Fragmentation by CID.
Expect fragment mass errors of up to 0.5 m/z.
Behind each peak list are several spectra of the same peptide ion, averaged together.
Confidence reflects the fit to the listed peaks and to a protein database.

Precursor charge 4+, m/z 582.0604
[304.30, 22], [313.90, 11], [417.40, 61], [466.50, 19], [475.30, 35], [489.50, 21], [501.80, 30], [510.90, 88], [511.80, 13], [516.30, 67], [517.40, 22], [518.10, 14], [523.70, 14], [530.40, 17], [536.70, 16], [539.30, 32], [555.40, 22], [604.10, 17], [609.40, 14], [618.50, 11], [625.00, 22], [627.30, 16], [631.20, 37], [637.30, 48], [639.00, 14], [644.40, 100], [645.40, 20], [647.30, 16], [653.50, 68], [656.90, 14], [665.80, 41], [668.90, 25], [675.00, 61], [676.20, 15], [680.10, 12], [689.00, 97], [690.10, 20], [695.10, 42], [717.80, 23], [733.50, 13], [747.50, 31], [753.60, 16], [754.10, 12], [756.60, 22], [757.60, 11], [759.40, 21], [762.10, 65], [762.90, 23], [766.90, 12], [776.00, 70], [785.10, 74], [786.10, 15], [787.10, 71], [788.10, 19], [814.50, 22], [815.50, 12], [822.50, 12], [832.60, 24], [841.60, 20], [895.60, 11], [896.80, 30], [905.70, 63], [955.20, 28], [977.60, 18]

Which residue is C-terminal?
R, arginine.

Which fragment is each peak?
304.30 [y2]; 417.40 [y3]; 516.30 [y4]; 644.40 [y5]; 814.50 [y7]; 977.60 [y8]; 489.50 [y8²⁺]; 625.00 [y11²⁺]; 653.50 [y12²⁺]; 689.00 [y13²⁺]; 753.60 [y14²⁺]; 733.50 [b8]; 475.30 [b10²⁺]; 510.90 [b11²⁺]; 539.30 [b12²⁺]; 618.50 [b14²⁺]; 675.00 [b15²⁺]; 756.60 [b16²⁺]; 785.10 [b17²⁺]; 841.60 [b18²⁺]; 905.70 [b19²⁺]; 955.20 [b20²⁺]; 832.60 [b18-H2O²⁺]; 517.40 [y4 M+1]; 645.40 [y5 M+1]; 815.50 [y7 M+1]

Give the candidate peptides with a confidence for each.
- SPHVAALGSEAGGTLYGLQVLER [very strong, 99%]

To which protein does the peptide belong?
Bifunctional chorismate mutase/prephenate dehydratase (pheA, P0A9J8), residues 246 to 268.